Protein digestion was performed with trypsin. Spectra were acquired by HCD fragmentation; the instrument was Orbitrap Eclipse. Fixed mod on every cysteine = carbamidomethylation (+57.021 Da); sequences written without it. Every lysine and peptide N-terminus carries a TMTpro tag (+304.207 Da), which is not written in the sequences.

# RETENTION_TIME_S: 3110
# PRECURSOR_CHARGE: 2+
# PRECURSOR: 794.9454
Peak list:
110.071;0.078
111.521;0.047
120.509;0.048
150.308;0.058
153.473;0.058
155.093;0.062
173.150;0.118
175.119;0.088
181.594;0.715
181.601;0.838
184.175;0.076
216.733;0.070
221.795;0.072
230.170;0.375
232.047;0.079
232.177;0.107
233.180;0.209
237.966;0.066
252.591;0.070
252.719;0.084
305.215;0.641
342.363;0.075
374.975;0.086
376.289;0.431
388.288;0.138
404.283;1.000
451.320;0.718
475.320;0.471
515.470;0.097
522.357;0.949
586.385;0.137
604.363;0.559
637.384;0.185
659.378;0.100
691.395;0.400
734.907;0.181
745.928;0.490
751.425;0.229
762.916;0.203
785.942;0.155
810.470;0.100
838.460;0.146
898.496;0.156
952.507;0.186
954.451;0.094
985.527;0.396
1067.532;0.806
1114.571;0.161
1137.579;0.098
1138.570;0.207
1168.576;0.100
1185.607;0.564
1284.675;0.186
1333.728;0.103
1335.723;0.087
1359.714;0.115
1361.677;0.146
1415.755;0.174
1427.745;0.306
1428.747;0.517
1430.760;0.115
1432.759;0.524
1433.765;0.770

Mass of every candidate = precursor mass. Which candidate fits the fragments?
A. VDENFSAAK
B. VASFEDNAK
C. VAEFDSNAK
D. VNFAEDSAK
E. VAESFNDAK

Candidate E. The counts of b and y ions that match are 6 for A, 10 for B, 12 for C, 6 for D and 16 for E.

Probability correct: 0.99
Explained peaks:
305.215,intact tag
376.289,a1
404.283,b1
451.320,y1
475.320,b2
522.357,y2
604.363,b3
637.384,y3
691.395,b4
751.425,y4
785.942,parent-H2O^2+
810.470,a5
838.460,b5
898.496,y5
952.507,b6
985.527,y6
1067.532,b7
1114.571,y7
1138.570,b8
1168.576,y8-NH3
1185.607,y8